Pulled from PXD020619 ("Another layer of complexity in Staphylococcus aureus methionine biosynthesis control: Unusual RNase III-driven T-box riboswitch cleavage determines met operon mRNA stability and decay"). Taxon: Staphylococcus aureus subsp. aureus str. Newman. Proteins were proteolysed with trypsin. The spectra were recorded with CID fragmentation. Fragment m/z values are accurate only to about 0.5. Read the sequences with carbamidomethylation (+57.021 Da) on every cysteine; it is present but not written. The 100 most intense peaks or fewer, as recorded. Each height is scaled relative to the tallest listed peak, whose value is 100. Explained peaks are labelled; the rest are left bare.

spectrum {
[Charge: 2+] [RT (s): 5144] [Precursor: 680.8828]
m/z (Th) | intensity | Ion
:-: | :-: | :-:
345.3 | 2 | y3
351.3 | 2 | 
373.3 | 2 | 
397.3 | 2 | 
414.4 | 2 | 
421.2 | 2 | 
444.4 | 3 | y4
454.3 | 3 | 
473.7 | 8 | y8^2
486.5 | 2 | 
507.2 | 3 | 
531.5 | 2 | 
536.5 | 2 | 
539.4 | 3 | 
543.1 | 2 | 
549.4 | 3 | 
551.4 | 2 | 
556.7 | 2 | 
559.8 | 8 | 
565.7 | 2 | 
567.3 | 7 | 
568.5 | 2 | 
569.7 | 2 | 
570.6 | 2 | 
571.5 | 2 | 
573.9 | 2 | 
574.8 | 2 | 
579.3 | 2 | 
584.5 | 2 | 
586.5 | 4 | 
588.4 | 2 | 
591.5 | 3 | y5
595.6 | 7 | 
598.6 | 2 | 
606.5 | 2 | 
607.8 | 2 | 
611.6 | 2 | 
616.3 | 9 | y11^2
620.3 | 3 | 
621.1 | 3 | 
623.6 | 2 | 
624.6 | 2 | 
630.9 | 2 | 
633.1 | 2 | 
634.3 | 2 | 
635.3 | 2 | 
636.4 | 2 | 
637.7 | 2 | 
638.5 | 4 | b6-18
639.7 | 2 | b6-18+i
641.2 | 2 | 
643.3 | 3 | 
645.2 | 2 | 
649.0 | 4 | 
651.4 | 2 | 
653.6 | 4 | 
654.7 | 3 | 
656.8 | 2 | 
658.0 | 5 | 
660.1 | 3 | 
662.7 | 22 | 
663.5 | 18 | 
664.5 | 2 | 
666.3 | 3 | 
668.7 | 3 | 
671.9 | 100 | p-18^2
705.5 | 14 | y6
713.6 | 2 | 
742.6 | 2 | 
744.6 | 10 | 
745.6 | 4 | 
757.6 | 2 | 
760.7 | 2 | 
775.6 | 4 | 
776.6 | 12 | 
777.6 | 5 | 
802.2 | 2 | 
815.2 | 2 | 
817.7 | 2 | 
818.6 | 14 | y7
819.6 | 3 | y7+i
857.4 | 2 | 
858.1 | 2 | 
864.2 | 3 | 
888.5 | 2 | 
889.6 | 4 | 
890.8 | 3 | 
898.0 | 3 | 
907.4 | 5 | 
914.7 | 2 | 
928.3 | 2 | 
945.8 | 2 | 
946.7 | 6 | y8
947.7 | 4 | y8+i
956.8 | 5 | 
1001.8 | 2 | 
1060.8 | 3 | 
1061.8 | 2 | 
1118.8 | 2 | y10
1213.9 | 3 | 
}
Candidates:
- ELGDKINFVGIR, secure
Modified residues: none; Calculated mass: 1359.7510 Da; Mass error: -0.0 ppm; From protein: Nicotinate phosphoribosyltransferase (nadC, A0A0H3K9A0); Position in protein: 249-260; Observed mass: 1359.751 Da; Residues whose order the peaks leave open: G3-D4, G10-R12